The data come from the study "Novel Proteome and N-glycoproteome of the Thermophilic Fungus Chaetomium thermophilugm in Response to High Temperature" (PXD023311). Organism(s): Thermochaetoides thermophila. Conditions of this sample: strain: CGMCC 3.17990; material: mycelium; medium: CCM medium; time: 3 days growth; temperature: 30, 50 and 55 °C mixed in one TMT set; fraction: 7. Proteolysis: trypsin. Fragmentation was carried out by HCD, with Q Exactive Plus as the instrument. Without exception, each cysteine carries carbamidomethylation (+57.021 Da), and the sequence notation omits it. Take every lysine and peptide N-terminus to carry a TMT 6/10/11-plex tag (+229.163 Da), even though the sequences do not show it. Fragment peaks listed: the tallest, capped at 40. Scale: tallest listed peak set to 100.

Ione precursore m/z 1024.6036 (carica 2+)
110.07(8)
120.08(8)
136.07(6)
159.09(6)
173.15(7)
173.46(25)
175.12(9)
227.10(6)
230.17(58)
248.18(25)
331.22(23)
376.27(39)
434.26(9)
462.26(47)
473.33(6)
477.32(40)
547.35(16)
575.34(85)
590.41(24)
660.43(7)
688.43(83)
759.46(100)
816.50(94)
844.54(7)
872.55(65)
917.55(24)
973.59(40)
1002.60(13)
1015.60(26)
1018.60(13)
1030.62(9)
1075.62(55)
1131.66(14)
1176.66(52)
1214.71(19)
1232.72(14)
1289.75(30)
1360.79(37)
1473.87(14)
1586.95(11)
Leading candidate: TMLLALTGTTPEITK, probability 0.99
Elemental formula: C86[13C]8H164N18[15N]2O27S; Calculated monoisotopic mass: 2047.2005 Da; Precursor mass error: -3.8 ppm; Intensity explained: 90%; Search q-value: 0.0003; Protein: Mitochondrial ribosomal protein l7-like protein (CTHT_0062090, G0SE17); Residues: 218-232; Species: Chaetomium thermophilum; Precursor neutral mass: 2047.193 Da; Order taken from the database: P11-E12
Fragment assignments:
110.07(8) <?>
120.08(8) <?>
136.07(6) <?>
159.09(6) <?>
173.15(7) <?>
173.46(25) <?>
175.12(9) <?>
227.10(6) <internal-PE>
230.17(58) <intact tag>
248.18(25) <?>
331.22(23) <b1>
376.27(39) <y1>
434.26(9) <a2>
462.26(47) <b2>
473.33(6) <?>
477.32(40) <y2>
547.35(16) <a3>
575.34(85) <b3>
590.41(24) <y3>
660.43(7) <a4>
688.43(83) <b4>
759.46(100) <b5>
816.50(94) <y5>
844.54(7) <?>
872.55(65) <b6>
917.55(24) <y6>
973.59(40) <b7>
1002.60(13) <?>
1015.60(26) <prec-H2O²⁺>
1018.60(13) <y7>
1030.62(9) <b8>
1075.62(55) <y8>
1131.66(14) <b9>
1176.66(52) <y9>
1214.71(19) <b10-H2O>
1232.72(14) <b10>
1289.75(30) <y10>
1360.79(37) <y11>
1473.87(14) <y12>
1586.95(11) <y13>